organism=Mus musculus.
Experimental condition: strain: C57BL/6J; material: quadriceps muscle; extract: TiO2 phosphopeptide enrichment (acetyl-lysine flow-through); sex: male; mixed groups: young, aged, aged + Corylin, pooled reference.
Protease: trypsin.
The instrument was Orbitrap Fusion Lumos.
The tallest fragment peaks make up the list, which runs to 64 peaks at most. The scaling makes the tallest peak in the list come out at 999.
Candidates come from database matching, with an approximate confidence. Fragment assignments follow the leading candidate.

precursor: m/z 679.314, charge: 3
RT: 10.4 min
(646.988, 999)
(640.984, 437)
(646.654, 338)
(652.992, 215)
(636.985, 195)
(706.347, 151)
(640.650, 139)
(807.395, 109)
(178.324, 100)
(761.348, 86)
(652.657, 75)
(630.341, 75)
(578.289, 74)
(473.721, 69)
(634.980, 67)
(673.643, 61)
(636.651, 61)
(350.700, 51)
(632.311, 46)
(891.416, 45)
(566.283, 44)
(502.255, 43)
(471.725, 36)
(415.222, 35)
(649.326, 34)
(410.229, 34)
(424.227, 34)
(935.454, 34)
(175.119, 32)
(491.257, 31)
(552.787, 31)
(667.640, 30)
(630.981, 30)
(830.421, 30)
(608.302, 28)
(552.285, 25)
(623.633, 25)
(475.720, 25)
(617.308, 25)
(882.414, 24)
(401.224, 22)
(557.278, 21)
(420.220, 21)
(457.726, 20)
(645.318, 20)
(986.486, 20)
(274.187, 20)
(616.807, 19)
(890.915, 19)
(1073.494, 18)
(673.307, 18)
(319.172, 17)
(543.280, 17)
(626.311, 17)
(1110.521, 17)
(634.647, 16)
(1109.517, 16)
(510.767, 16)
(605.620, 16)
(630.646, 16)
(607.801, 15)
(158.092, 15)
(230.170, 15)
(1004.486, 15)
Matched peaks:
  175.119 y1 +R
  319.172 y3 +SG
  420.220 y4 +T
  491.257 y5 +A
  578.289 y6 +S
  649.326 y7 +A
  706.347 y8 +G
  807.395 y9 +T
  935.454 y10 +Q
  1109.517 y12 +SS
  158.092 y1-NH3
  350.700 b5-H3PO4^2
  415.222 b6-H3PO4^2
  502.255 b8-H3PO4^2
  566.283 b9-H3PO4^2
  616.807 b10-H3PO4^2
  645.318 b11-H3PO4^2
  882.414 b17-H3PO4^2
  646.654 prec-H3PO4^3
  673.307 prec-H2O^3
  673.643 prec-NH3^3
  230.170 tag ion
  617.308 b10-H3PO4^2 iso1
  1110.521 y12 iso1
Matches: {"(tmt)-SRTGS(ph)ESSQTGASATSGR": 0.55, "(tmt)-S(ph)RTGSESSQTGASATSGR": 0.30, "(tmt)-SRT(ph)GSESSQTGASATSGR": 0.10}
The fragments leave the site open.
Protein's organism: Mus musculus; Precursor neutral mass: 2034.920 Da